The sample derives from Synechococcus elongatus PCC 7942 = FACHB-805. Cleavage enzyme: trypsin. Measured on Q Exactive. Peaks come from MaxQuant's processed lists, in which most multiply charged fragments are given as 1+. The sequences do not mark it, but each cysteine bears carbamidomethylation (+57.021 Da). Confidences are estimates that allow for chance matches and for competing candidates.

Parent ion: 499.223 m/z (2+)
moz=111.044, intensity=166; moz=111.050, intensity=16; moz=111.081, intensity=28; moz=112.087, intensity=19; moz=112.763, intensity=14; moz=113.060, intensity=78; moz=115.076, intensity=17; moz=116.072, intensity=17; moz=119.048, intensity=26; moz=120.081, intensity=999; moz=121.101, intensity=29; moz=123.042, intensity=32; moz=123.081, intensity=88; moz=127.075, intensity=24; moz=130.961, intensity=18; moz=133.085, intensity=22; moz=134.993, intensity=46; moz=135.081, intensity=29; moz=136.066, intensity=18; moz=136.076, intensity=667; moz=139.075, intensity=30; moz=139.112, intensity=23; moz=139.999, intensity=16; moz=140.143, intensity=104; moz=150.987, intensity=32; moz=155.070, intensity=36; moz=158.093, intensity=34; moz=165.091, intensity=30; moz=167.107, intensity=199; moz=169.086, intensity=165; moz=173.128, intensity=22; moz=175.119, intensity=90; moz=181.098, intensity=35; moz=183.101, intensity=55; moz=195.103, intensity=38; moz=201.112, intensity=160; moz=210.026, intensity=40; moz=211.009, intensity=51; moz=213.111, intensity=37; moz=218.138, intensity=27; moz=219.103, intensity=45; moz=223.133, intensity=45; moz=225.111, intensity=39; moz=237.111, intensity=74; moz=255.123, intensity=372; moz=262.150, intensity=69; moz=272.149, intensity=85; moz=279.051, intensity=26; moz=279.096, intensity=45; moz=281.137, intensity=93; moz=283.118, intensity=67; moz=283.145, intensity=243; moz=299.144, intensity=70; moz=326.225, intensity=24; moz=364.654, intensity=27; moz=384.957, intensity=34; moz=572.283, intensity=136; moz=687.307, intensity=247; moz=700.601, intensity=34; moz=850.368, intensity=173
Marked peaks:
  112.087 R-NH3 immonium
  120.081 F immonium
  136.076 Y immonium
  158.093 y1-NH3
  175.119 y1
  262.150 y2
  279.096 int YD
  283.145 a2
  572.283 y4
  687.307 y5
  850.368 y6
Candidates, best first:
1) FYDYFSR - almost certain
PTMs: none
Backbone bonds with an ion: 5 of 6
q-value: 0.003
Precursor neutral mass: 996.431 Da